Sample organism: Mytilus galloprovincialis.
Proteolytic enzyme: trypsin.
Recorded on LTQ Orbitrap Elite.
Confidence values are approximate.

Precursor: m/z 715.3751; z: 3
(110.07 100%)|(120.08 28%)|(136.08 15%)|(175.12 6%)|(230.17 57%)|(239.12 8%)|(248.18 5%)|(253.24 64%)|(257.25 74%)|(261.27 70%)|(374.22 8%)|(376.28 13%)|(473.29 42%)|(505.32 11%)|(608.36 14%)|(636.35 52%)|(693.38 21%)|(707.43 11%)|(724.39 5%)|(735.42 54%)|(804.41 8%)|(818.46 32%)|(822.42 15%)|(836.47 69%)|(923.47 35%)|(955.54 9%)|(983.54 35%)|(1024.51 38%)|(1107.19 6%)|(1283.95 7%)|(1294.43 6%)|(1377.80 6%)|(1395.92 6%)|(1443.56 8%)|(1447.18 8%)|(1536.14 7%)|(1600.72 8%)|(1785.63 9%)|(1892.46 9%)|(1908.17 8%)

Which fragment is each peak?
Imm-H	110.07
Imm-F	120.08
Imm-Y	136.08
cleaved tag	230.17
int(HT)	239.12
b2+	374.22
y1+	376.28
b3+	473.29
y2+	505.32
a4+	608.36
b4+	636.35
y4+	693.38
a5+	707.43
b5+	735.42
y5-H2O+	804.41
b6-H2O+	818.46
y5+	822.42
b6+	836.47
y6+	923.47
a7+	955.54
b7+	983.54
y7+	1024.51

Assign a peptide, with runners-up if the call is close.
[TMT6plex]-GSVYVTFHTTEGMEK[TMT6plex] (99%)

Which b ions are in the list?
b2, b3, b4, b5, b6 and b7.

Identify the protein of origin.
Lupus La protein (MGAL_10B084019, A0A8B6G660), residues 195 to 209.

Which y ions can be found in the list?
y1, y2, y4, y5, y6 and y7.

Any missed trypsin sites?
None were missed.